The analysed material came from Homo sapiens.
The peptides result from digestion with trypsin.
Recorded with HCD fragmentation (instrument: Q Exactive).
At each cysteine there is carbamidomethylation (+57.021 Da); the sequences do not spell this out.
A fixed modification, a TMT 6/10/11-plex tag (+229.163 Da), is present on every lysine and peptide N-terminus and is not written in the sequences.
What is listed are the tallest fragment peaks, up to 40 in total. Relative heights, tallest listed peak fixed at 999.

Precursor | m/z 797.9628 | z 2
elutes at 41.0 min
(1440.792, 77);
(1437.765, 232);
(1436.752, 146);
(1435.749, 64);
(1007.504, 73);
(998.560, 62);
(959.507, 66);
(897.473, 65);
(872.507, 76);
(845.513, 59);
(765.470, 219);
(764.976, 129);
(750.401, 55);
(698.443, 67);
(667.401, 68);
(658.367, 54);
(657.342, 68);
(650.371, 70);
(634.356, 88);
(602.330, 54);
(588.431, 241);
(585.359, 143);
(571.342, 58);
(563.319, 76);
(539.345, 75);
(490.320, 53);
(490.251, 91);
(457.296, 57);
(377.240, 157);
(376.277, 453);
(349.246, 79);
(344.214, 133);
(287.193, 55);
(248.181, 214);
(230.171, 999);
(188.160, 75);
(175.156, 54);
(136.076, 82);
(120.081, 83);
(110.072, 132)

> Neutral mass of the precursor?
1593.911 Da, the result of (m/z minus 1.00728) times 2.

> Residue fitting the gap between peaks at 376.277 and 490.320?
A gap of 114.043 fits asparagine (N), residue mass 114.043.

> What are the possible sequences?
  NLQLFMENK (0.90)

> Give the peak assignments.
intact tag at 230.171; y_1+ at 376.277; b_3+ at 585.359; b_1+ at 344.214; F immonium at 120.081; b_4+ at 698.443; y_5+ at 897.473; b_5+ at 845.513; b_2+ at 457.296; y_4+ at 750.401; y_2+ at 490.320

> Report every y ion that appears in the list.
y1, y2, y4 and y5.

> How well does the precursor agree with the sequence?
Using the theoretical m/z of 797.9550, one obtains an error of +9.8 ppm.

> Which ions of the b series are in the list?
b1, b2, b3, b4 and b5.

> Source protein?
DNA topoisomerase I, mitochondrial (TOP1MT, Q969P6), residues 386 to 394; the same sequence is also encoded elsewhere (other genes: 1).